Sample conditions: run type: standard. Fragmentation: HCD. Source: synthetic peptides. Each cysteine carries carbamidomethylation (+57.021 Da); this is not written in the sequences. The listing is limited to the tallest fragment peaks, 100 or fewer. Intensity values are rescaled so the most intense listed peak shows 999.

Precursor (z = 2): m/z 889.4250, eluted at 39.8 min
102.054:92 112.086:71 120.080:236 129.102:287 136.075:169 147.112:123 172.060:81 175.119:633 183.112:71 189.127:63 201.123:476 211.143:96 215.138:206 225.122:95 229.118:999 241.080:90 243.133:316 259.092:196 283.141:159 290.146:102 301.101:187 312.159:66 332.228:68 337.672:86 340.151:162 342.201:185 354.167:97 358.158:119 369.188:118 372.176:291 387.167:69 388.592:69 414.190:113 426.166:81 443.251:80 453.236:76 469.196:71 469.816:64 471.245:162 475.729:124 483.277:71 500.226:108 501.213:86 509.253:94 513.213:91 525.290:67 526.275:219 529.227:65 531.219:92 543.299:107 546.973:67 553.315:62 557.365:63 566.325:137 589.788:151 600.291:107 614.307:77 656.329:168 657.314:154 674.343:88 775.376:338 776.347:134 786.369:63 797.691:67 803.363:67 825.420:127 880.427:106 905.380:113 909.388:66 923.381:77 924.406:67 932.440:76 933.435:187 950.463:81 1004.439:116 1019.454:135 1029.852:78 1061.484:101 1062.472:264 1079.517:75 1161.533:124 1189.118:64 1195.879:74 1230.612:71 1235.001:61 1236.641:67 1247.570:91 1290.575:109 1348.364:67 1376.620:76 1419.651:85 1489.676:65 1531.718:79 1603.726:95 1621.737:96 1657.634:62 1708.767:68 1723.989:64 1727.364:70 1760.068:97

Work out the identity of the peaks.
| m/z | ion |
|---|---|
| 175.12 | y_1 |
| 290.15 | y_2 |
| 543.30 | y_4 |
| 674.34 | y_5 |
| 950.46 | y_7 |
| 475.73 | y_7 2+ |
| 589.79 | y_9 2+ |
| 775.38 | y_12 2+ |
| 229.12 | b_2 |
| 342.20 | b_3 |
| 471.25 | b_4 |
| 600.29 | b_5 |
| 1603.73 | b_13 |
| 525.29 | y_4-H2O |
| 526.28 | y_4-NH3 |
| 656.33 | y_5-H2O |
| 657.31 | y_5-NH3 |
| 786.37 | y_6-NH3 |
| 932.44 | y_7-H2O |
| 933.44 | y_7-NH3 |
| 1061.48 | y_8-H2O |
| 1062.47 | y_8-NH3 |
| 1161.53 | y_9-NH3 |
| 1290.58 | y_10-NH3 |
| 1531.72 | y_12-H2O |
| 453.24 | b_4-H2O |
| 201.12 | a_2 |
| 443.25 | a_4 |
| 880.43 | precursor-H2O 2+ |
| 215.14 | int(EL-CO) |
| 225.12 | int(EL-H2O) |
| 241.08 | int(EE-H2O) |
| 243.13 | int(EL) |
| 259.09 | int(EE) |
| 340.15 | int(EEV-H2O) |
| 354.17 | int(ELE-H2O) |
| 358.16 | int(EEV) |
| 369.19 | int(PRD) |
| 372.18 | int(ELE) |
| 500.23 | int(MPRD) |
| 102.05 | immonium E |
| 112.09 | immonium R-NH3 |
| 120.08 | immonium F |

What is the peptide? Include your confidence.
1) VELEEVEFEMPRDR 99%

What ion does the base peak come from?
m/z 229.118 represents b_2, namely the first 2 residues (VE), charge 1+.

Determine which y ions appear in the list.
y1, y2, y4, y5, y7, y9 and y12.

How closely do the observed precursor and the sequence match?
A theoretical m/z of 889.4249 puts the error at +0.1 ppm.